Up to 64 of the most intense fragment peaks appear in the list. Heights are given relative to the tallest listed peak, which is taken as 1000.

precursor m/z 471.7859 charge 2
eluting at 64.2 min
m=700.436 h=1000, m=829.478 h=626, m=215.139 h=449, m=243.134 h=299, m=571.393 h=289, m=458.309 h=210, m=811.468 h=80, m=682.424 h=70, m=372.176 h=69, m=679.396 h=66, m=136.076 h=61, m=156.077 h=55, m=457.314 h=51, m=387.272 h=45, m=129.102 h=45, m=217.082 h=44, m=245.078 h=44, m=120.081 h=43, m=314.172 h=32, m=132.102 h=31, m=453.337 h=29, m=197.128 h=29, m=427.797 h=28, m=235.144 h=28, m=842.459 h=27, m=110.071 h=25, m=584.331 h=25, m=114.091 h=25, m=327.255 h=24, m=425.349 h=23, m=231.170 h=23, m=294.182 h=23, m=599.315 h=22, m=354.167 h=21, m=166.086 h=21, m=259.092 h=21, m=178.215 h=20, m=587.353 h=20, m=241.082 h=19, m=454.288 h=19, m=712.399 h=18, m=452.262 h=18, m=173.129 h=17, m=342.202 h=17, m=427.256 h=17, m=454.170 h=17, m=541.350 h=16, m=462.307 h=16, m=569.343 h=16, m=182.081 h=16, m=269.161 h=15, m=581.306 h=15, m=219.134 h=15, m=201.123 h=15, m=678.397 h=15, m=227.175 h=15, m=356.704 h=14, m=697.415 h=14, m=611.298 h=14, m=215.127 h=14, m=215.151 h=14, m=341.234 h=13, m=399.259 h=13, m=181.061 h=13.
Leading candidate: IEELARVL
Assignment confidence: 0.99
PTMs: none
Precursor error: +2.8 ppm
Share of listed intensity explained: 75%
From protein: Terminal uridylyltransferase 7 (TUT7, Q5VYS8)
Residues: 1080-1087
Organism: Homo sapiens
Neutral mass: 941.557 Da
Residues whose order the peaks leave open: none
Ion assignments: 700.44 = y6; 829.48 = y7; 215.14 = a2; 243.13 = b2; 571.39 = y5; 458.31 = y4; 811.47 = b7; 682.42 = y6-H2O; 372.18 = b3; 387.27 = y3; 314.17 = internal ELA; 132.10 = y1; 114.09 = y1-H2O; 231.17 = y2; 354.17 = b3-H2O; 259.09 = internal EE; 241.08 = internal EE-H2O; 712.40 = b6; 356.70 = b6(2+)

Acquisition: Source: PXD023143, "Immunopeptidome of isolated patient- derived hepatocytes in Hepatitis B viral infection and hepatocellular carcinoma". The sample was prepared from Homo sapiens. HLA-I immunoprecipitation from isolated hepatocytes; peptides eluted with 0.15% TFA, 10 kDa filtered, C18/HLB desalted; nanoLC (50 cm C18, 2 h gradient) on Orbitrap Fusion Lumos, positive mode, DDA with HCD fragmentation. The sample: extract: HLA-I bound peptides (immunoprecipitation). There was no protease digestion in this experiment. Which instrument and fragmentation? Orbitrap Fusion Lumos and HCD.